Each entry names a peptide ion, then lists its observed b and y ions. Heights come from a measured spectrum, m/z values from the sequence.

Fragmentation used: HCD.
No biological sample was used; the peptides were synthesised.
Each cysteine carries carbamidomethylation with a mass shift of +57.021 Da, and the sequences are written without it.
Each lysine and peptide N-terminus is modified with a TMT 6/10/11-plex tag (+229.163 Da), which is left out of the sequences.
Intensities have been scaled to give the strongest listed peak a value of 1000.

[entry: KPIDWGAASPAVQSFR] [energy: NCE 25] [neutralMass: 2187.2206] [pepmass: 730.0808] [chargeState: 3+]
1601.807 -- 20 (y15+)
1391.670 -- 20 (y13+)
1384.799 -- 20 (b9+)
1297.767 -- 20 (b8+)
1276.643 -- 250 (y12+)
1090.564 -- 90 (y11+)
1033.542 -- 50 (y10+)
1007.562 -- 20 (b15++)
962.505 -- 100 (y9+)
934.028 -- 10 (b14++)
912.592 -- 20 (b4+)
891.468 -- 140 (y8+)
890.512 -- 30 (b13++)
826.482 -- 70 (b12++)
804.436 -- 240 (y7+)
801.407 -- 40 (y15++)
776.948 -- 60 (b11++)
707.383 -- 30 (y6+)
692.903 -- 320 (b9++)
649.387 -- 280 (b8++)
636.346 -- 20 (y5+)
613.869 -- 220 (b7++)
587.428 -- 80 (b1+)
578.350 -- 140 (b6++)
549.839 -- 130 (b5++)
537.278 -- 30 (y4+)
456.800 -- 1000 (b4++)
446.238 -- 30 (y8++)
409.219 -- 20 (y3+)
402.722 -- 80 (y7++)
399.286 -- 60 (b3++)
294.218 -- 90 (b1++)
175.119 -- 40 (y1+)
//

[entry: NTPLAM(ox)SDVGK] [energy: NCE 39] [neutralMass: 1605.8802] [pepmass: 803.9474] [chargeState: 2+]
1162.634 -- 40 (y9+)
1075.529 -- 40 (b8+)
952.497 -- 30 (y7+)
881.460 -- 20 (y6+)
873.470 -- 20 (b6+)
734.425 -- 320 (y5+)
726.435 -- 310 (b5+)
655.398 -- 320 (b4+)
647.393 -- 260 (y4+)
581.821 -- 20 (y9++)
542.314 -- 30 (b3+)
532.366 -- 850 (y3+)
445.261 -- 970 (b2+)
433.297 -- 630 (y2+)
376.276 -- 270 (y1+)
344.213 -- 1000 (b1+)
//

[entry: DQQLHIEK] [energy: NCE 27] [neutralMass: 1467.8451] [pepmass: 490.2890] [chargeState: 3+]
851.457 -- 55 (b5+)
755.461 -- 127 (y4+)
714.398 -- 418 (b4+)
618.402 -- 582 (y3+)
601.314 -- 236 (b3+)
562.835 -- 73 (y7++)
547.296 -- 127 (b7++)
505.318 -- 727 (y2+)
482.774 -- 291 (b6++)
473.256 -- 36 (b2+)
434.776 -- 73 (y5++)
426.232 -- 1000 (b5++)
378.234 -- 364 (y4++)
376.276 -- 182 (y1+)
345.197 -- 91 (b1+)
309.705 -- 36 (y3++)
//

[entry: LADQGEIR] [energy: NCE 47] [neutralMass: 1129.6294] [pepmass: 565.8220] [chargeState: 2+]
843.441 -- 160 (b6+)
788.390 -- 120 (y7+)
717.353 -- 50 (y6+)
714.398 -- 340 (b5+)
657.377 -- 210 (b4+)
602.326 -- 750 (y5+)
529.318 -- 800 (b3+)
474.267 -- 80 (y4+)
417.246 -- 40 (y3+)
414.291 -- 270 (b2+)
343.254 -- 370 (b1+)
288.203 -- 930 (y2+)
175.119 -- 1000 (y1+)
//

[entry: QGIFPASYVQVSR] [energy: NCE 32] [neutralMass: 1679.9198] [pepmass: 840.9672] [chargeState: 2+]
1506.815 -- 110 (b12+)
1419.783 -- 40 (b11+)
1323.706 -- 540 (y12+)
1320.715 -- 80 (b10+)
1266.684 -- 100 (y11+)
1192.656 -- 150 (b9+)
1153.600 -- 620 (y10+)
1093.588 -- 190 (b8+)
1006.532 -- 970 (y9+)
930.525 -- 190 (b7+)
909.479 -- 70 (y8+)
843.493 -- 130 (b6+)
838.442 -- 90 (y7+)
772.456 -- 30 (b5+)
751.410 -- 60 (y6+)
675.403 -- 910 (b4+)
588.346 -- 70 (y5+)
577.304 -- 20 (y10++)
528.334 -- 1000 (b3+)
503.769 -- 10 (y9++)
489.278 -- 80 (y4+)
415.250 -- 590 (b2+)
361.219 -- 70 (y3+)
358.229 -- 750 (b1+)
262.151 -- 90 (y2+)
175.119 -- 310 (y1+)
//

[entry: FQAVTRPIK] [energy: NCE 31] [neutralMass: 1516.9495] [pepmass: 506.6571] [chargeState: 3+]
942.630 -- 10 (y6+)
932.552 -- 10 (b6+)
843.561 -- 20 (y5+)
776.450 -- 100 (b5+)
675.403 -- 300 (b4+)
586.413 -- 1000 (y3+)
576.334 -- 330 (b3+)
571.366 -- 200 (y8++)
515.306 -- 20 (b7++)
505.297 -- 130 (b2+)
489.360 -- 80 (y2+)
471.819 -- 20 (y6++)
466.779 -- 820 (b6++)
422.284 -- 20 (y5++)
377.239 -- 90 (b1+)
376.276 -- 340 (y1+)
371.760 -- 30 (y4++)
293.710 -- 220 (y3++)
//

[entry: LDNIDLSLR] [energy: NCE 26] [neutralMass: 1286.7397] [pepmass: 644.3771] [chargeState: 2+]
1113.635 -- 100 (b8+)
1000.551 -- 120 (b7+)
945.500 -- 120 (y8+)
913.519 -- 80 (b6+)
830.473 -- 250 (y7+)
800.435 -- 1000 (b5+)
716.430 -- 10 (y6+)
685.408 -- 50 (b4+)
603.346 -- 30 (y5+)
572.324 -- 40 (b3+)
488.319 -- 970 (y4+)
458.281 -- 270 (b2+)
375.235 -- 20 (y3+)
343.254 -- 90 (b1+)
288.203 -- 20 (y2+)
175.119 -- 220 (y1+)
//

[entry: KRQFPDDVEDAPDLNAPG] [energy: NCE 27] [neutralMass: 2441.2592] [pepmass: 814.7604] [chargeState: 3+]
1345.763 -- 21 (b7+)
1135.594 -- 763 (b16++)
1100.076 -- 381 (b15++)
1043.054 -- 165 (b14++)
986.512 -- 340 (b13++)
880.473 -- 423 (b11++)
844.954 -- 309 (b10++)
787.441 -- 52 (b9++)
754.373 -- 10 (y8+)
722.919 -- 62 (b8++)
683.336 -- 21 (y7+)
673.385 -- 113 (b7++)
615.872 -- 82 (b6++)
509.832 -- 10 (b4++)
358.172 -- 10 (y4+)
244.129 -- 124 (y3+)
173.092 -- 1000 (y2+)
//